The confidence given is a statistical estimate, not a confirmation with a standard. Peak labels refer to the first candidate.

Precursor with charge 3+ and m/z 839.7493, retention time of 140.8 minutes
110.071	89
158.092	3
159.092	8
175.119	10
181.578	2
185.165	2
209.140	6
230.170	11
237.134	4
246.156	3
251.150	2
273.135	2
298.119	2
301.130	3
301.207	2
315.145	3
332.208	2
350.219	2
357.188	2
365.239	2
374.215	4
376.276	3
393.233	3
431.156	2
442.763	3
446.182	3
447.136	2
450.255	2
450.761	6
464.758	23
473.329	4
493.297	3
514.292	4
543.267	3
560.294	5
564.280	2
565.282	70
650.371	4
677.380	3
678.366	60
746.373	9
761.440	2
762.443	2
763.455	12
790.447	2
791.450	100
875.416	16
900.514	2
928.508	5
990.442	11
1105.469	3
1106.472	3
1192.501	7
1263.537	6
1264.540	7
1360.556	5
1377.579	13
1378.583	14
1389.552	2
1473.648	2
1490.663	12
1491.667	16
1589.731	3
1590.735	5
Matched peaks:
175.12  y1 +R
246.16  y2 +A
374.22  y3 +Q
560.29  y4 +W
746.37  y5 +W
875.42  y6 +E
990.44  y7 +D
1105.47  y8 +D
1192.50  y9 +S
1263.54  y10 +A
1377.58  y11 +N
1490.66  y12 +I
1589.73  y13 +V
393.23  b1 +(+229.16)-Y
450.26  b2 +G
565.28  b3 +D
678.37  b4 +I
791.45  b5 +L
928.51  b6 +H
464.76  b6²⁺
514.29  b7²⁺ +V
158.09  y1-NH3
357.19  y3-NH3
543.27  y4-NH3
1360.56  y11-NH3
1473.65  y12-NH3
365.24  a1
650.37  a4
763.46  a5
900.51  a6
209.14  internal-HV-CO
237.13  internal-HV
251.15  internal-LH
315.15  internal-WQ
350.22  internal-LHV
431.16  internal-DEW
447.14  internal-SDDE
110.07  imm. H
159.09  imm. W
230.17  intact tag
1106.47  y8 isotope
1264.54  y10 isotope
1378.58  y11 isotope
1491.67  y12 isotope
1590.74  y13 isotope
Rank 1: (+229.16)-YGDILHVINASDDEWWQAR 99%
Modified residues: a TMT 6/10/11-plex tag on the N-terminus | Formula: C111[13C]4H166N29[15N]O34 | Intensity explained: 92% | Residues the ladder does not order: none

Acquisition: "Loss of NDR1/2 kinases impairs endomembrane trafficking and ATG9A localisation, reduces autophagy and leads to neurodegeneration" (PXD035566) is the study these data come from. Organism: Mus musculus. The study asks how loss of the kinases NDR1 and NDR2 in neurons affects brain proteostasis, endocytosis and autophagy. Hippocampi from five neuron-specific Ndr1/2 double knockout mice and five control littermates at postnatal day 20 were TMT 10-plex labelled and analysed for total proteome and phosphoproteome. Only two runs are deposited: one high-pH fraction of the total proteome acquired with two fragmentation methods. The sample: strain: C57BL/6J background; material: hippocampus; time: postnatal day 20; extract: total proteome (phospho-enrichment flow-through), high-pH reversed-phase fraction; tmt mix: 5 control and 5 Ndr1/2 double knockout hippocampi; fraction: high-pH fraction 4. The digest was prepared with trypsin. The peptide ions were fragmented by HCD; the mass spectrometer was Orbitrap Eclipse.